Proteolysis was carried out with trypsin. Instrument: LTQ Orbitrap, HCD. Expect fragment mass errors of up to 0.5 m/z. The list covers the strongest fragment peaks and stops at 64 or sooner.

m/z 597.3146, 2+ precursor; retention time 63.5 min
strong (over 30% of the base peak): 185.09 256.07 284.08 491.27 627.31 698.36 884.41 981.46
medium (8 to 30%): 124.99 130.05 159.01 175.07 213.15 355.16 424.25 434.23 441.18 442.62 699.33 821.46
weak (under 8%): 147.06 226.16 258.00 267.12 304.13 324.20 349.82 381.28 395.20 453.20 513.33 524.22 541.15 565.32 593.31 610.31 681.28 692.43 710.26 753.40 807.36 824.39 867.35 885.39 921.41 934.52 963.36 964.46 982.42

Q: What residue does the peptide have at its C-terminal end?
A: Arginine, written R.

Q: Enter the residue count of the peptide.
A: Number of residues: 9.

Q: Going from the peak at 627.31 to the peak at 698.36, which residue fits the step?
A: Here the gap is 71.05, a match for alanine (A) with its residue mass of 71.04.

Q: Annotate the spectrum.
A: 175.07 is y1 +R, 304.13 is y2 +E, 441.18 is y3 +H, 627.31 is y4 +W, 698.36 is y5 +A, 884.41 is y6 +W, 442.62 is y6++, 981.46 is y7 +P, 491.27 is y7++, 213.15 is b2 +VL, 753.40 is b6, 424.25 is y3-NH3, 610.31 is y4-NH3, 681.28 is y5-NH3, 867.35 is y6-NH3, 963.36 is y7-H2O, 964.46 is y7-NH3, 185.09 is a2, 159.01 is imm(W), 699.33 is y5 isotope, 885.39 is y6 isotope, 982.42 is y7 isotope

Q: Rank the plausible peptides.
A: VLPWAWHER
Confidence: confident